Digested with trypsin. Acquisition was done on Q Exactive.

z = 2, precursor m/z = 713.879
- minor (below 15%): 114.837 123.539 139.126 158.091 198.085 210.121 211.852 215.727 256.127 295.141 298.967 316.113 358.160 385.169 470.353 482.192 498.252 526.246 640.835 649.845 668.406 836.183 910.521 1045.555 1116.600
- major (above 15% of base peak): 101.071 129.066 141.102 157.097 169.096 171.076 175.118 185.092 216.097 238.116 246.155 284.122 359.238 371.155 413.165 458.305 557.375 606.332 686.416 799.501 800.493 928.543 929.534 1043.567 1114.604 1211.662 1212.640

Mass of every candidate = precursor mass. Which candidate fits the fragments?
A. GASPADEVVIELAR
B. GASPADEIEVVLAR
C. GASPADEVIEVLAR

(B)
Matched b and y ions stand at 12 for A, 15 for B and 13 for C.

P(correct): 99%
Peaks accounted for:
686.416: y(6)
1043.567: y(9)
799.501: y(7)
1114.604: y(10)
284.122: int. PAD
413.165: int. PADE
928.543: y(8)
141.102: int. PA-CO
557.375: y(5)
169.096: int. PA
458.305: y(4)
606.332: y(11)(2+)
1211.662: y(11)
238.116: int. ASP-H2O
175.118: y(1)
359.238: y(3)
129.066: b(2)
185.092: int. SP
371.155: int. SPAD
246.155: y(2)
157.097: int. SP-CO
216.097: b(3)
101.071: a(2)
910.521: y(8)-H2O
256.127: int. ASP
526.246: int. PADEI
358.160: int. DEI
640.835: y(12)-H2O(2+)
316.113: int. ADE
668.406: y(6)-H2O
649.845: y(12)(2+)
295.141: b(4)-H2O
158.091: y(1)-NH3
198.085: b(3)-H2O